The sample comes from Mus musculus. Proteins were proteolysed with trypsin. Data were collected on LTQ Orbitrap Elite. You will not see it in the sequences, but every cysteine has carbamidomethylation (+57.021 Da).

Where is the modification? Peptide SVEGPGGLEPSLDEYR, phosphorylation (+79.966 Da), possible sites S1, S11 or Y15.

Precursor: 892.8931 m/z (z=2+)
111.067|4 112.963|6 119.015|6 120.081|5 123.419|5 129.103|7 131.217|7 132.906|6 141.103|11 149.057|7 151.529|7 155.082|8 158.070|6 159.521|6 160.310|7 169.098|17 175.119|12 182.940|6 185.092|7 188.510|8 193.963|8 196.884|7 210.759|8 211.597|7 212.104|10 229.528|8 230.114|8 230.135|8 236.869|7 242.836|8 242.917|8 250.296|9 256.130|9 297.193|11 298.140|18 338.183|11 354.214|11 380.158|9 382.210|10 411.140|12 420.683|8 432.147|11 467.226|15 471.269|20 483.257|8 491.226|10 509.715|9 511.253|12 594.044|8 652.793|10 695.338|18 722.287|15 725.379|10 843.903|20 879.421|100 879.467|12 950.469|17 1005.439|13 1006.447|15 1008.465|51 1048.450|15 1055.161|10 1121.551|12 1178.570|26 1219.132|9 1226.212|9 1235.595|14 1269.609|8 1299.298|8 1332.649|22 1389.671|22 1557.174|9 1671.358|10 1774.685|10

So it is S1: S(ph)VEGPGGLEPSLDEYR. Judged by y7 at 879.421, y8 at 1008.465 and y10 at 1178.570, the fit is to S1 and not to S11. Putting the modification on S1 matches y7 at 879.421, y8 at 1008.465 and y10 at 1178.570; putting it on Y15 does not.

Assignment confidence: 0.99
Ion assignments:
169.10,b2-98
175.12,y1
212.10,internal-GPG
298.14,b3-98
338.18,y2
467.23,y3
695.34,y5
843.90,precursor-98(2+)
879.42,y7
1008.47,y8
1121.55,y9
1178.57,y10
1235.60,y11
1332.65,y12
1389.67,y13